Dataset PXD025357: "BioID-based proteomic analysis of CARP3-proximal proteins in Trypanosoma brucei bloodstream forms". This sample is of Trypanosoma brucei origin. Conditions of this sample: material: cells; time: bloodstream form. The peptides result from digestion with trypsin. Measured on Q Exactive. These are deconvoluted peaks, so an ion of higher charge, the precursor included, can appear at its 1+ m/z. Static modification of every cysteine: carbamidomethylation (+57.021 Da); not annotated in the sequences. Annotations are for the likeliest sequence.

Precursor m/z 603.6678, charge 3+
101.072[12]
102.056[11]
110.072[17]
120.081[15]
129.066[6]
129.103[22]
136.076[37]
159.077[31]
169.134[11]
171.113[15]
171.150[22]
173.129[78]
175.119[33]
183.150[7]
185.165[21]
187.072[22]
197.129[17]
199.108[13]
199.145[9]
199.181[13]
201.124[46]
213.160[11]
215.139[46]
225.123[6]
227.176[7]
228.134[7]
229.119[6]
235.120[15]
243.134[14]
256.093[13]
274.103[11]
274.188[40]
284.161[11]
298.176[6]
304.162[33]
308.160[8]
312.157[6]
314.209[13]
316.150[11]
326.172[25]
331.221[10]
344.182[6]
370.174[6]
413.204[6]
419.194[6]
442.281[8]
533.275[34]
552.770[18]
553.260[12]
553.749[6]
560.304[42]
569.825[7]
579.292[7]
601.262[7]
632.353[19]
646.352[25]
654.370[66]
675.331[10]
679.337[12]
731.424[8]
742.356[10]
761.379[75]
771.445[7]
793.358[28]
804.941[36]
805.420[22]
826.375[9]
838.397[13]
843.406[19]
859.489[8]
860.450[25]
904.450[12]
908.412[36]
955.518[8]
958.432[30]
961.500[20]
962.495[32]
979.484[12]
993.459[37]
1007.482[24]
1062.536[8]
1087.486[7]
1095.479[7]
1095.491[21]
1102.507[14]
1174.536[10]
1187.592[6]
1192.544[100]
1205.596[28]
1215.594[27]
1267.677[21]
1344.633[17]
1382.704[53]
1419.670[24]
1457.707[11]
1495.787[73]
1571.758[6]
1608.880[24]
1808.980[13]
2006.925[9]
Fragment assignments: y1 (175.119), y5 (654.370), y9++ (569.825), y10 (1267.677), y11 (1382.704), y12 (1495.787), y13 (1608.880), y13++ (804.941), b2 (201.124), b3 (314.209), a2 (173.129), p (1808.980), Imm-Q (101.072), Imm-E (102.056)
Sequence: SLLLDELKQDPERPR
Posterior probability: 0.99
Modified residues: none
Monoisotopic mass: 1807.9792 Da
Error: +1.3 ppm
Matched intensity: 24%
Bonds covered: 7 of 14
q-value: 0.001
Organism: Trypanosoma brucei
Stretches of unproven order: S1-L2, L7-D10, P11-P14